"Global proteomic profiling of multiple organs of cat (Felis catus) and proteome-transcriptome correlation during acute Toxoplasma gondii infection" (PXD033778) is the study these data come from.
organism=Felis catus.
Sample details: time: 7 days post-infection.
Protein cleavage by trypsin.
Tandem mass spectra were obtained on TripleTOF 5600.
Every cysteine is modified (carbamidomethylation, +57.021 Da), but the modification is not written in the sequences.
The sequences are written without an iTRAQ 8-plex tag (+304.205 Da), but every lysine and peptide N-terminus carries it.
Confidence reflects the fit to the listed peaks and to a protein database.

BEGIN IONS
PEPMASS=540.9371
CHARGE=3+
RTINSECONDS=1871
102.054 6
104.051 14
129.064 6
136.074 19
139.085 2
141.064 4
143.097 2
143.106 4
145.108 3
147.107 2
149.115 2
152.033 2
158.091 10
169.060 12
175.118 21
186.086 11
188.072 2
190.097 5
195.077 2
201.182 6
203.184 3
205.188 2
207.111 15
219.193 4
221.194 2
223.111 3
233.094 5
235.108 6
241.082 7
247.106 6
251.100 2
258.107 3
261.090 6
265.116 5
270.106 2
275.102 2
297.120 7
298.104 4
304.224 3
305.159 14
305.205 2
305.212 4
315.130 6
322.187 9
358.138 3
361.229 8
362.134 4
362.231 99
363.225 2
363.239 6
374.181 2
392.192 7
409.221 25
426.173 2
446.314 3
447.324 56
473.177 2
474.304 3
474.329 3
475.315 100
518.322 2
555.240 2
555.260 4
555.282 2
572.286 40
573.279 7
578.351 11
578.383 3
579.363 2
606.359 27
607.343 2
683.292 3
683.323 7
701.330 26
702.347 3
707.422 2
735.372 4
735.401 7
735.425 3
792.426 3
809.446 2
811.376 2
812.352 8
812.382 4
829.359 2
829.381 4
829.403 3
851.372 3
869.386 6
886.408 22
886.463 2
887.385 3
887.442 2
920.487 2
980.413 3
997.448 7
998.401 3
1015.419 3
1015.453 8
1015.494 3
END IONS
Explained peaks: 175.118 is y(1)+ | 322.187 is y(2)+ | 409.221 is y(3)+ | 572.286 is y(4)+ | 701.330 is y(5)+ | 829.381 is y(6)+ | 886.408 is y(7)+ | 1015.453 is y(8)+ | 362.231 is b(1)+ | 475.315 is b(2)+ | 606.359 is b(3)+ | 735.401 is b(4)+ | 792.426 is b(5)+ | 920.487 is b(6)+ | 158.091 is y(1)-NH3+ | 305.159 is y(2)-NH3+ | 392.192 is y(3)-NH3+ | 555.260 is y(4)-NH3+ | 683.323 is y(5)-H2O+ | 811.376 is y(6)-H2O+ | 812.352 is y(6)-NH3+ | 869.386 is y(7)-NH3+ | 997.448 is y(8)-H2O+ | 447.324 is a(2)+ | 186.086 is int(GQ) | 207.111 is int(SF-CO) | 233.094 is int(ME-CO) | 235.108 is int(SF) | 258.107 is int(QE) | 261.090 is int(ME) | 297.120 is int(EGQ-H2O) | 315.130 is int(EGQ) | 102.054 is immonium E | 104.051 is immonium M | 136.074 is immonium Y | 305.212 is whole tag
Shortlist:
  GLMEGQEYSFR, probability 99%
Share of listed intensity explained: 74% | Backbone bonds with an ion: 10 of 10 | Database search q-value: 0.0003 | From protein: Titin (TTN, A0ABI8A553) | Species: Felis catus | Observed mass: 1619.789 Da | Order not shown by the fragments: none